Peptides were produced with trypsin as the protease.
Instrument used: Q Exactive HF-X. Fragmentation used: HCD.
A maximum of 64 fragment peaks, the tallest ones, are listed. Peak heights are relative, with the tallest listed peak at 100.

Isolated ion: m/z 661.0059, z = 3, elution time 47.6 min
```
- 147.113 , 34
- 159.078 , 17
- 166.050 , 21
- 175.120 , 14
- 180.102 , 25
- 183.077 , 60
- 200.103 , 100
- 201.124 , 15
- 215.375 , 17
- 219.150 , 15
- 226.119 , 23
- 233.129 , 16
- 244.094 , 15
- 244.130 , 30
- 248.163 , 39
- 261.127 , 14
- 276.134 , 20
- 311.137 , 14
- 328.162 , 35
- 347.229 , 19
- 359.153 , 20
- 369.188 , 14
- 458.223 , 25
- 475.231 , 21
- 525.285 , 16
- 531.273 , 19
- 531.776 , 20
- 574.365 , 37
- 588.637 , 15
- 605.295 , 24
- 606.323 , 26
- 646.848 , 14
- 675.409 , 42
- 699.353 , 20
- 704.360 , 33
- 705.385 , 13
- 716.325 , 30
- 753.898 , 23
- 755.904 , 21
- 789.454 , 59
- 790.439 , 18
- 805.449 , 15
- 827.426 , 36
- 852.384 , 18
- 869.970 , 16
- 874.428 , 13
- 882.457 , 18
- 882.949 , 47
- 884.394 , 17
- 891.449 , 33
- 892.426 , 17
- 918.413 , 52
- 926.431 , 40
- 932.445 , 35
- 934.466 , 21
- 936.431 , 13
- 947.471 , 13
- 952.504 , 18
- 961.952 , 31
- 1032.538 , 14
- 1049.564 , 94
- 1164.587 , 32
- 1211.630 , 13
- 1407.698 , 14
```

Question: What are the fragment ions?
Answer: 147.113 y1 +K, 248.163 y2 +T, 347.229 y3 +V, 574.365 y6 +GGL, 675.409 y7 +T, 789.454 y8 +N, 952.504 y9 +Y, 1049.564 y10 +P, 525.285 y10++, 1164.587 y11 +D, 646.848 y12++ +K, 1407.698 y13 +D, 704.360 y13++, 753.898 y14++ +V, 827.426 y15++ +F, 891.449 y16++ +Q, 200.103 b2 +AQ, 328.162 b3 +Q, 475.231 b4 +F, 932.445 b8, 1032.538 y10-NH3, 882.457 y16-H2O++, 882.949 y16-NH3++, 183.077 b2-NH3, 311.137 b3-NH3, 458.223 b8-NH3++, 159.078 int. TG, 201.124 int. VT, 244.130 int. DK, 276.134 int. QF

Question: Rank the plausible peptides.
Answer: AQQFVDKDPYNTGGLVTK
Confidence: 99%

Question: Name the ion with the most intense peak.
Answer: m/z 200.103 is identified as b2, representing the first 2 residues (AQ), charge 1+.

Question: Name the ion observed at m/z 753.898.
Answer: The signal at m/z 753.898 corresponds to y14++, namely the last 14 residues (VDKDPYNTGGLVTK), charge 2+.

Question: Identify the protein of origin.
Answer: YCII-related domain-containing protein (Esi_0131_0069, D8LEJ2), residues 151 to 168.